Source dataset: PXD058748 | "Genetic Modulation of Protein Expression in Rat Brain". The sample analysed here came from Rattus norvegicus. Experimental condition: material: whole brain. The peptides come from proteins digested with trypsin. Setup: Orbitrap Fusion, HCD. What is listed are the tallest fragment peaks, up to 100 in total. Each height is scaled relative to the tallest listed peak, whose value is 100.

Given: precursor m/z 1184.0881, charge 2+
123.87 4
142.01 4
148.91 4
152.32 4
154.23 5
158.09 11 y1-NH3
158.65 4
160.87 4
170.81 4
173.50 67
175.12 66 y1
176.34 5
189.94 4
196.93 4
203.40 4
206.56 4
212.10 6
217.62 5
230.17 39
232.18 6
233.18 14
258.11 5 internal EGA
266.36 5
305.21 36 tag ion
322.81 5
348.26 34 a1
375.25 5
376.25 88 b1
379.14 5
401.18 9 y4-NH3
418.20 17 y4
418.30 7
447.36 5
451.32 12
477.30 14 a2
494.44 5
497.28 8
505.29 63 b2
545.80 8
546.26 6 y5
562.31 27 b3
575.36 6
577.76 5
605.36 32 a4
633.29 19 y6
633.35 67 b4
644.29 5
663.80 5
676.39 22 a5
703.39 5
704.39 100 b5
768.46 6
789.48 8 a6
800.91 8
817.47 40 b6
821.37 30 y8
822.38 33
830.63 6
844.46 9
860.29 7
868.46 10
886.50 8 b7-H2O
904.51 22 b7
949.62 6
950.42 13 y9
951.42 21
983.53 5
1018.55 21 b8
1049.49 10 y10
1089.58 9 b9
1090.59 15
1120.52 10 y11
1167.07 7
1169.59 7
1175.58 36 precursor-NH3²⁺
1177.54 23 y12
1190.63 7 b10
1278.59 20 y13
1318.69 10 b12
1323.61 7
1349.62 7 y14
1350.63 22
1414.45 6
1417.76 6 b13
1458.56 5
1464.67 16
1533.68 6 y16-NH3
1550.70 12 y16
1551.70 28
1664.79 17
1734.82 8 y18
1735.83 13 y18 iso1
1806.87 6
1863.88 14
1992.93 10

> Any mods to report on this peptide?
Yes, this peptide carries a TMTpro tag on the N-terminus.

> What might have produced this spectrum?
(+304.21)-AEGAALSNATGAVESTSQAGDR, 99%

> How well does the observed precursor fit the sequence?
Theoretical m/z = 1184.0890, thus error = -0.8 ppm.

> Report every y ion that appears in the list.
y1, y4, y5, y6, y8, y9, y10, y11, y12, y13, y14, y16 and y18.